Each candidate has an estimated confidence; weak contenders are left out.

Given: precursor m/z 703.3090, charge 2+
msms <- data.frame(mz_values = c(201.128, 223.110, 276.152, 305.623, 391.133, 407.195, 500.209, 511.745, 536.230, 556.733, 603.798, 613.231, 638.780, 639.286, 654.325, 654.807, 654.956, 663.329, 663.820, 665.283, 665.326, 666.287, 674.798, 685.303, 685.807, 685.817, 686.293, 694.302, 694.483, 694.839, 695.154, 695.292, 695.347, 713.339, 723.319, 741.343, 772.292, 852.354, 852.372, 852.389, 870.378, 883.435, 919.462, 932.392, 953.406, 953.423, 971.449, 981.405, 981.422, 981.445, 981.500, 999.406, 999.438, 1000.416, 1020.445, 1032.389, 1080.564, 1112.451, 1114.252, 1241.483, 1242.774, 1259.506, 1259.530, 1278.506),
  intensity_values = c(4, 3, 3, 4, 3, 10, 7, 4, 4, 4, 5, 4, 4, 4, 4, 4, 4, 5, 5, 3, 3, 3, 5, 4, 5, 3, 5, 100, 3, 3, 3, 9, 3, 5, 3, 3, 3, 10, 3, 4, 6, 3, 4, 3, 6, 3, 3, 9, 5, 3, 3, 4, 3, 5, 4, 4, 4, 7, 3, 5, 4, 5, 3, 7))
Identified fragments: 276.15 [y2], 407.20 [y3], 500.21 [b7++], 536.23 [y4], 556.73 [b8-H2O++], 638.78 [y9++], 639.29 [y9++ M+1], 654.33 [parent-H3PO4++], 665.28 [y5], 694.30 [parent-H2O++], 713.34 [a5], 723.32 [b5-H2O], 741.34 [b5], 852.37 [b6-H2O], 870.38 [b6], 981.41 [b7-H2O], 999.41 [b7], 1000.42 [b7 M+1], 1112.45 [b8-H2O], 1241.48 [b9-H2O], 1259.51 [b9], 1259.53 [y9-NH3]
Proposed sequence: EVY[Phospho]RLEEMEK (0.99)
Elemental formula: C57H93N14O23PS | Calculated monoisotopic mass: 1404.5996 Da | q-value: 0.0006 | Source protein: Cap-specific mRNA (nucleoside-2'-O-)-methyltransferase 1 (CMTR1, Q8N1G2) | Measured neutral mass: 1404.603 Da | Order not fixed by the main ion series: V2-L5

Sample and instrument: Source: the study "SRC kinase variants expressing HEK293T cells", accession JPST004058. Organism: Homo sapiens. Recorded for this sample: strain: HEK293T; material: cell lysate; extract: TiO2 phosphopeptide enrichment. Peptides were produced with trypsin as the protease.